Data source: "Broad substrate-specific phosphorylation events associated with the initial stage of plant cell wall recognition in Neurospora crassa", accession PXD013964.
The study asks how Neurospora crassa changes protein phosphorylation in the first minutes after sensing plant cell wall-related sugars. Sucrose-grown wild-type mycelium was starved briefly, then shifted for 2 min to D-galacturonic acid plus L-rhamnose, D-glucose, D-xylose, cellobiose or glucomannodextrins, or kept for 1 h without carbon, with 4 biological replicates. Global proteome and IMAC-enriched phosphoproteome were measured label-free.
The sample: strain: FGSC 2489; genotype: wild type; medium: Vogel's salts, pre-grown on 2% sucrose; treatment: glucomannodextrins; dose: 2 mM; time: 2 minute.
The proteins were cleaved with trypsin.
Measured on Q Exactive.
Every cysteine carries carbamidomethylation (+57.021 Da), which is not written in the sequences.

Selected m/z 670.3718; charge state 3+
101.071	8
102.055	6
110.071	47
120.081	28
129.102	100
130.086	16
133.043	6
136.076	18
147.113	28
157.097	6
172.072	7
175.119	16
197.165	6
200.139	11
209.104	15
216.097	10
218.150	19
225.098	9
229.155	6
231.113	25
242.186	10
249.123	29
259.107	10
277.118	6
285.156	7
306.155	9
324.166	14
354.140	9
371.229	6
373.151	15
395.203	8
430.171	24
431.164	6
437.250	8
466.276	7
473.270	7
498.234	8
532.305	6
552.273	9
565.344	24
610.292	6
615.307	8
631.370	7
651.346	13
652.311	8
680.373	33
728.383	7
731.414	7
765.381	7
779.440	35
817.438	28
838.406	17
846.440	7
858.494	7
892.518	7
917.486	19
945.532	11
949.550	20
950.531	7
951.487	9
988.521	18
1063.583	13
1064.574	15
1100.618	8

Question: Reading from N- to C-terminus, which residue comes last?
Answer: K = lysine.

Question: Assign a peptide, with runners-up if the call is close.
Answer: VSHASQIDILKGESAAALAK (99%)

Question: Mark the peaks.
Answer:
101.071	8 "immonium Q"
102.055	6 "immonium E"
110.071	47 "immonium H"
120.081	28 "?"
129.102	100 "y1-H2O"
130.086	16 "y1-NH3"
133.043	6 "?"
136.076	18 "?"
147.113	28 "y1"
157.097	6 "?"
172.072	7 "?"
175.119	16 "?"
197.165	6 "?"
200.139	11 "y2-H2O"
209.104	15 "?"
216.097	10 "?"
218.150	19 "y2"
225.098	9 "?"
229.155	6 "?"
231.113	25 "?"
242.186	10 "?"
249.123	29 "?"
259.107	10 "?"
277.118	6 "?"
285.156	7 "?"
306.155	9 "b3-H2O"
324.166	14 "b3"
354.140	9 "?"
371.229	6 "?"
373.151	15 "?"
395.203	8 "b4"
430.171	24 "?"
431.164	6 "?"
437.250	8 "?"
466.276	7 "?"
473.270	7 "y10^2"
498.234	8 "?"
532.305	6 "?"
552.273	9 "?"
565.344	24 "?"
610.292	6 "b6"
615.307	8 "?"
631.370	7 "y7"
651.346	13 "?"
652.311	8 "?"
680.373	33 "?"
728.383	7 "?"
731.414	7 "?"
765.381	7 "?"
779.440	35 "?"
817.438	28 "y9"
838.406	17 "b8"
846.440	7 "?"
858.494	7 "?"
892.518	7 "?"
917.486	19 "?"
945.532	11 "y10"
949.550	20 "?"
950.531	7 "?"
951.487	9 "b9"
988.521	18 "?"
1063.583	13 "?"
1064.574	15 "b10"
1100.618	8 "?"